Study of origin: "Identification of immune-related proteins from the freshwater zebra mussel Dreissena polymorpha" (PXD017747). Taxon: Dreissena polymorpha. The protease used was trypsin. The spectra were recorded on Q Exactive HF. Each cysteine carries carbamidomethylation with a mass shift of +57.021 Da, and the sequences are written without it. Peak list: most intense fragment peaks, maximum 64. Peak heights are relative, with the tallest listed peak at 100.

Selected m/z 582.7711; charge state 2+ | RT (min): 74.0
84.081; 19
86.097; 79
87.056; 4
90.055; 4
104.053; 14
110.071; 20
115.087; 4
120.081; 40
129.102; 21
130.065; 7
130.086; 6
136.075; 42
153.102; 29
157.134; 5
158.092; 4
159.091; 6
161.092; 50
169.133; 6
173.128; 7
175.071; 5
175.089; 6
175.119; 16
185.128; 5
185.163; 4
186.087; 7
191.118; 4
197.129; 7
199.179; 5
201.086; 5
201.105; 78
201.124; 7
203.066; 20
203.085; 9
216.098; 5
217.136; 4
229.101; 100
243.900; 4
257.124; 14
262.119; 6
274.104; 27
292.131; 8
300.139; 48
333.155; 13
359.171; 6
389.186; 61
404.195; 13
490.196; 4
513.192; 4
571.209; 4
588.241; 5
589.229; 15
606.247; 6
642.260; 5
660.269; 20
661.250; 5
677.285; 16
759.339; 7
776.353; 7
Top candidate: SDAFNAAVPMAA (99%)
Modified residues: none
Monoisotopic mass: 1163.5281 Da
Precursor error: -0.4 ppm
Explained intensity: 42%
Source protein: Actin-modulator (DPMN_004108, A0A9D4RVD9)
Taxon: Dreissena polymorpha
Fragment assignments: 87.056 Imm-N, 90.055 y1, 104.053 Imm-M, 120.081 Imm-F, 161.092 y2, 175.071 a2, 203.066 b2, 257.124 int NAA, 274.104 b3, 292.131 y3, 300.139 int PMA, 333.155 int AFN, 389.186 y4, 404.195 int AFNA, 588.241 b6-H2O, 589.229 b6-NH3, 606.247 b6, 660.269 b7-NH3, 677.285 b7, 759.339 b8-NH3, 776.353 b8